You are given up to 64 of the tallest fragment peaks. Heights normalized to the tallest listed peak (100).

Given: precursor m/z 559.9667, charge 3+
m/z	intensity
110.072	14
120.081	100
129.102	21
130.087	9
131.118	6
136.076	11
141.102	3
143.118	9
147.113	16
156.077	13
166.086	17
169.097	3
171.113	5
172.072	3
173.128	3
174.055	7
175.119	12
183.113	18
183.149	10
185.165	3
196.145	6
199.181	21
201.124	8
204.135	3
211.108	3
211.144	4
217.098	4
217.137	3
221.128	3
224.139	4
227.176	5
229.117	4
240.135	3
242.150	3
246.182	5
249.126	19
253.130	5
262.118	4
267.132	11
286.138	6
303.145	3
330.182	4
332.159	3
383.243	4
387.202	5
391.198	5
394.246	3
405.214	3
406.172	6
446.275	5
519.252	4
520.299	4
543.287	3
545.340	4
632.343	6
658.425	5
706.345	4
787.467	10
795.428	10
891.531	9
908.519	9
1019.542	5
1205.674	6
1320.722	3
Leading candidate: [Gln->pyro-Glu]-QVFNGLQLFQHHVK
Confidence: high
Not ruled out: none close
Modified residues: cyclisation to pyroglutamate on the N-terminus
Monoisotopic mass: 1676.8787 Da
Precursor error: -0.3 ppm
Share of listed intensity explained: 43%
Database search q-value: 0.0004
Observed mass: 1676.878 Da
Stretches of unproven order: Q1-V2, N4-Q7, F9-Q10
Explained peaks: 110.072 is immonium H | 120.081 is immonium F | 129.102 is y1-18 | 130.087 is y1-17 | 147.113 is y1 | 183.113 is a2 | 211.108 is b2 | 246.182 is y2 | 330.182 is a3 | 383.243 is y3 | 520.299 is y4 | 795.428 is y6 | 908.519 is y7 | 1019.542 is y8-17 | 1320.722 is y11

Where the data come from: Species in the dataset: Spodoptera frugiperda and Trichoplusia ni. The sample: strain: Sf21; material: cells; extract: tryptic peptides, high pH reversed-phase prefractionated; method: MaxQuant Andromeda peak list, HCD FTMS. Digested with trypsin. Multiply charged fragments may be listed at their singly charged m/z, since the data were charge-deconvoluted.